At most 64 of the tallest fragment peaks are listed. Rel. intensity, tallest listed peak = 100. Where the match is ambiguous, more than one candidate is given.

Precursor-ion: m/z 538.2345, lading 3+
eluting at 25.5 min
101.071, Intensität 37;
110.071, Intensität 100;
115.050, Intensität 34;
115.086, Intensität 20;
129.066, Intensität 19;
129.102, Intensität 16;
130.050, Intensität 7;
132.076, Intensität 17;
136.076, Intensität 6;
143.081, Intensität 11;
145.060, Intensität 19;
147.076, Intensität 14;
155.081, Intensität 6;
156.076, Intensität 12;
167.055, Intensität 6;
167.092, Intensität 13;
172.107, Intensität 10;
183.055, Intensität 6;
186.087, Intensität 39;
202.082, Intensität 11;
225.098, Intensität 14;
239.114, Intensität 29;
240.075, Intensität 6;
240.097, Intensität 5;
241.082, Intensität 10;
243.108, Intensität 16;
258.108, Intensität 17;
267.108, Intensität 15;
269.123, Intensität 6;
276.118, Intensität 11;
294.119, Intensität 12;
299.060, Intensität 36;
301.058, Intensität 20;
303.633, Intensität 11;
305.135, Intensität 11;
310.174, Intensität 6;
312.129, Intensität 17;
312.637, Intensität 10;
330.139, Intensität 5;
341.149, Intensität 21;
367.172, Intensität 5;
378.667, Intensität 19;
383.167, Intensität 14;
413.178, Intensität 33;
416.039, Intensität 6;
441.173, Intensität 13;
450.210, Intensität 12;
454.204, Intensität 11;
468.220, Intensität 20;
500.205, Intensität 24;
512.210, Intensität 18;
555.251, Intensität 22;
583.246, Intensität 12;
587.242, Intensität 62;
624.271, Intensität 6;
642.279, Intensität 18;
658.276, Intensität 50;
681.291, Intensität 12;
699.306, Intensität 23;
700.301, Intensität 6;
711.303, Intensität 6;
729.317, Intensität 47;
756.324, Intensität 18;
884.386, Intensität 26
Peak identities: 147.08 is y1, 276.12 is y2, 413.18 is y3, 500.21 is y4, 587.24 is y5, 658.28 is y6, 729.32 is y7, 239.11 is b2, 367.17 is b3, 468.22 is b4, 555.25 is b5, 642.28 is b6, 699.31 is b7, 756.32 is b8, 378.67 is b8^2, 884.39 is b9, 129.07 is y1-H2O, 130.05 is y1-NH3, 258.11 is y2-H2O, 711.30 is y7-H2O, 450.21 is b4-H2O, 269.12 is b5-H2O^2, 624.27 is b6-H2O, 312.64 is b6-H2O^2, 681.29 is b7-H2O, 341.15 is b7-H2O^2, 115.05 is int(GG), 115.09 is int(AA-CO), 143.08 is int(AA), 145.06 is int(SG), 186.09 is int(GQ), 202.08 is int(SGG), 225.10 is int(SH), 243.11 is int(GGQ), 267.11 is int(HE), 294.12 is int(SSH-H2O), 312.13 is int(SSH), 330.14 is int(SGGQ), 383.17 is int(ASSH), 441.17 is int(SSHE), 101.07 is imm(Q), 110.07 is imm(H)
Best match: HTQTSSGGQAASSHEQ (secure, 99%)
Mods: none; Chemical formula: C62H97N23O28; Calculated monoisotopic mass: 1611.6873 Da; Cleavages seen: 14 of 15; Protein: Filaggrin (FLG, P20930); Taxon: Homo sapiens; Precursor neutral mass: 1611.682 Da; Cleavage: one end was not made by the enzyme; Residues the ladder does not order: H1-T2

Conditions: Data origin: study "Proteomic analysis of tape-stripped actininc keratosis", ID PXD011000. The biological source of the sample is Homo sapiens. The study evaluates tape stripping of the stratum corneum as a non-invasive way to profile the skin proteome in actinic keratosis. Tape strips from lesional and normal skin of five patients were analysed by label-free LC-MS/MS, each in two technical replicate injections. Sample details: material: tape-stripped skin stratum corneum; clinical group: normal skin. Protein cleavage by trypsin. How were the spectra acquired? On Q Exactive, using HCD.